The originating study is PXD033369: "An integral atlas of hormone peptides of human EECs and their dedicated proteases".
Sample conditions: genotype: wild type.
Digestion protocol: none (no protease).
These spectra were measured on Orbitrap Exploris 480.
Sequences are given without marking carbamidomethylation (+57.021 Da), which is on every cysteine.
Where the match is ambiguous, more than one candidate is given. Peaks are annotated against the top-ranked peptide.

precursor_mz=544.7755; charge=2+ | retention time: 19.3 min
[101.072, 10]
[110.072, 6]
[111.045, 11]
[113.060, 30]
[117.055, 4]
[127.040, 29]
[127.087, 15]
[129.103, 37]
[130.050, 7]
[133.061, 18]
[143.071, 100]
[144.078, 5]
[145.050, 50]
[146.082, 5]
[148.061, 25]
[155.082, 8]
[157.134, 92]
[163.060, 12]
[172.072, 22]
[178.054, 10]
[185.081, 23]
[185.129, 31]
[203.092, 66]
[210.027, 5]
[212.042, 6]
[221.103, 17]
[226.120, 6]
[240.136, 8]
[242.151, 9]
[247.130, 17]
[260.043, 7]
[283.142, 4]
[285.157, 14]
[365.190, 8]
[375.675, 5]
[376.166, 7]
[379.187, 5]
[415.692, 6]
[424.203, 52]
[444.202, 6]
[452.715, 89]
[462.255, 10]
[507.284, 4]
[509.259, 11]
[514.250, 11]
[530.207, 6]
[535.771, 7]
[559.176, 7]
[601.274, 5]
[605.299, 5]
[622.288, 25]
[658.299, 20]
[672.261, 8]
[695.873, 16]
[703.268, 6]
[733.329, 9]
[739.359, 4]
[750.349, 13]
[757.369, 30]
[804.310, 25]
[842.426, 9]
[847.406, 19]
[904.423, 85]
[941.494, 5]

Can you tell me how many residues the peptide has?
Length: 10 residues.

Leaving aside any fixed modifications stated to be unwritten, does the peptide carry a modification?
No, none to report.

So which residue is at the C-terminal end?
Glutamate (E)

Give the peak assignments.
y1 +E 148.061
y2 +V 247.130
y4 +SK 462.255
y5 +C 622.288
y6 +Q 750.349
y6^2 375.675
y7 +P 847.406
y7^2 424.203
y8 +G 904.423
y8^2 452.715
y9^2 +I 509.259
b2 +AI 185.129
b3 +G 242.151
b8 842.426
b9 +V 941.494
y1-H2O 130.050
y6-NH3 733.329
y7-NH3^2 415.692
y8-NH3^2 444.202
a2 157.134
precursor-H2O^2 535.771
internal-GP-CO 127.087
internal-GP 155.082
internal-PQ 226.120
internal-GPQ 283.142
internal-CSK 376.166
internal-PQCSK 601.274
imm(Q) 101.072

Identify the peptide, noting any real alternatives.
{"AIGPQCSKVE": 0.99}

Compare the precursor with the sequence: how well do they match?
The m/z should be 544.7739 in theory, so the error is +3.0 ppm.